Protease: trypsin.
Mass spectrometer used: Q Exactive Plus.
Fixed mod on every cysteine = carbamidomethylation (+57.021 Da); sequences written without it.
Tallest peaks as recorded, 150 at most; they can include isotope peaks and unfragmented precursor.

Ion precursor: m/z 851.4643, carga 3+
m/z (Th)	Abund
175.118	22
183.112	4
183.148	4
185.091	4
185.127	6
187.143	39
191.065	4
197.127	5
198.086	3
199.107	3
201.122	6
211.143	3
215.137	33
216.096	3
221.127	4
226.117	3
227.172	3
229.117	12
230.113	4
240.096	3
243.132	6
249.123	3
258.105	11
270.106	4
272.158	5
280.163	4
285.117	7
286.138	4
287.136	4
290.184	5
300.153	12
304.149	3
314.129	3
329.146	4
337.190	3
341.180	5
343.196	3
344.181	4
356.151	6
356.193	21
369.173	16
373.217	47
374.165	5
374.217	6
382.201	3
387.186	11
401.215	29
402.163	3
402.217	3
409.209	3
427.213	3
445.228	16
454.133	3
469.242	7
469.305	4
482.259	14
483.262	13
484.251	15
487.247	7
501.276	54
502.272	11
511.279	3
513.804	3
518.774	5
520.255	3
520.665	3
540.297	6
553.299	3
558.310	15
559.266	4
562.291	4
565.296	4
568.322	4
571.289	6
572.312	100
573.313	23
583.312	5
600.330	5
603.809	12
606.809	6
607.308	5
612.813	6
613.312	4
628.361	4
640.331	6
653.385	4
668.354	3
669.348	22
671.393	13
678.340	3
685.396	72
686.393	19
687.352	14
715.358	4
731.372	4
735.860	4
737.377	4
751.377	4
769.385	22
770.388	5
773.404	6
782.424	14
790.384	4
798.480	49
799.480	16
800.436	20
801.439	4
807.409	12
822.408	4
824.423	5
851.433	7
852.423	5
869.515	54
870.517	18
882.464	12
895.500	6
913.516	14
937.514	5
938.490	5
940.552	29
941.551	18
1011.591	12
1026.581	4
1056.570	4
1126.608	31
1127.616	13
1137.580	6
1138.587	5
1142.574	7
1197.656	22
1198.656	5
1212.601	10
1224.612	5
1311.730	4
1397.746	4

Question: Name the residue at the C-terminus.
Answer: Arginine, symbol R.

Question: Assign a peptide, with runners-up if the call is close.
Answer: TLWPDGVLTATSLADAAALLAQPTR
Estimated confidence: firm

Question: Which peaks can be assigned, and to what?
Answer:
* 175.118 = y1
* 373.217 = y3
* 501.276 = y4
* 572.312 = y5
* 685.396 = y6
* 798.480 = y7
* 869.515 = y8
* 940.552 = y9
* 1011.591 = y10
* 1126.608 = y11
* 1197.656 = y12
* 215.137 = b2
* 401.215 = b3
* 769.385 = b7
* 882.464 = b8
* 356.193 = y3-NH3
* 483.262 = y4-H2O
* 484.251 = y4-NH3
* 197.127 = b2-H2O
* 751.377 = b7-H2O
* 1137.580 = b11-H2O
* 1224.612 = b12-H2O
* 187.143 = a2
* 183.112 = int. SL-H2O
* 185.127 = int. LA
* 199.107 = int. PT
* 201.122 = int. SL
* 226.117 = int. QP
* 227.172 = int. LL
* 258.105 = int. ADA
* 270.106 = int. PDG
* 272.158 = int. SLA
* 300.153 = int. LAD
* 329.146 = int. ADAA
* 369.173 = int. PDGV
* 387.186 = int. SLAD
* 482.259 = int. PDGVL
* 374.217 = y3 isotope
* 402.217 = b3 isotope
* 573.313 = y5 isotope
* 686.393 = y6 isotope
* 770.388 = b7 isotope
* 799.480 = y7 isotope
* 870.517 = y8 isotope
* 941.551 = y9 isotope
* 1127.616 = y11 isotope
* 1138.587 = b11-H2O isotope
* 1198.656 = y12 isotope

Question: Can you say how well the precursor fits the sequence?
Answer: m/z (calc) = 851.4621; error = +2.5 ppm.

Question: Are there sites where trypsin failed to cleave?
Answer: None present.

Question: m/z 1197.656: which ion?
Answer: m/z 1197.656 is y12: the last 12 residues (ADAAALLAQPTR), charge 1+.